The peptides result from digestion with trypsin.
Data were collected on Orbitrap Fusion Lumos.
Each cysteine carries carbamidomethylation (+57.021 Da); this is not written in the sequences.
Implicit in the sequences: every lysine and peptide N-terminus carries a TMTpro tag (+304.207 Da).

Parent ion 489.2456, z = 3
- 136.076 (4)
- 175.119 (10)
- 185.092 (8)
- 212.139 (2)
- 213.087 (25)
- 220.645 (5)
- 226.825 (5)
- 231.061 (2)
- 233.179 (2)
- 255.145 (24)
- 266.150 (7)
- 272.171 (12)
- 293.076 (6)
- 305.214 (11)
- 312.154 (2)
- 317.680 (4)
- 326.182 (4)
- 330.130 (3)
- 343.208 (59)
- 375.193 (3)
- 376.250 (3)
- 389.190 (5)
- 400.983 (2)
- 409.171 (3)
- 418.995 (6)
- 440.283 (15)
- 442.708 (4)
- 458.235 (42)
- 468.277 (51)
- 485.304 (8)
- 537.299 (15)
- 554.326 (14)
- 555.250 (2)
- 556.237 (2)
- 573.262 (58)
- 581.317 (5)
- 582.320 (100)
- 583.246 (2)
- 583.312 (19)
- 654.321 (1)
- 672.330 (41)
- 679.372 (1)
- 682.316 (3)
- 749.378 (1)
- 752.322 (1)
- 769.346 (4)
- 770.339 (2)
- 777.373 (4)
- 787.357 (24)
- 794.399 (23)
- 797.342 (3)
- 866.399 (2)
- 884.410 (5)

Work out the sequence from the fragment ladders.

The uncharged mass of the precursor at m/z 489.2456 (3+) is 1464.715 Da.

y ladder, starting at 19.018 for water plus a proton, read from the C-terminus:
y1 175.119: +156.101 = R
y2 272.171: +97.052 = P
y3 343.208: +71.037 = A
y4 458.235: +115.027 = D
y5 573.262: +115.027 = D
y6 672.330: +99.068 = V
y7 787.357: +115.027 = D
y8 884.410: +97.053 = P
What remains between the final y ion and the whole peptide (MH+)? 581.31 = a mass that would fit N + Y, after taking off the terminal +304.21

b ladder (N-terminus first), start = proton (1.007):
b1 468.277: +467.270 = Y with the terminal +304.21
b2 582.320: +114.043 = N
b3 679.372: +97.052 = P
b4 794.399: +115.027 = D

Peptide: YNPDVDDAPR | calculated mass: 1464.717 Da.

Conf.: very high
What each peak is: 175.119 y1; 272.171 y2; 343.208 y3; 458.235 y4; 573.262 y5; 672.330 y6; 787.357 y7; 884.410 y8; 442.708 y8^2; 468.277 b1; 582.320 b2; 679.372 b3; 794.399 b4; 255.145 y2-NH3; 326.182 y3-NH3; 555.250 y5-H2O; 556.237 y5-NH3; 654.321 y6-H2O; 769.346 y7-H2O; 866.399 y8-H2O; 777.373 b4-NH3; 440.283 a1; 554.326 a2; 185.092 PD-CO internal; 213.087 PD internal; 231.061 DD internal; 312.154 PDV internal; 330.130 DVD internal; 136.076 imm Y; 305.214 whole tag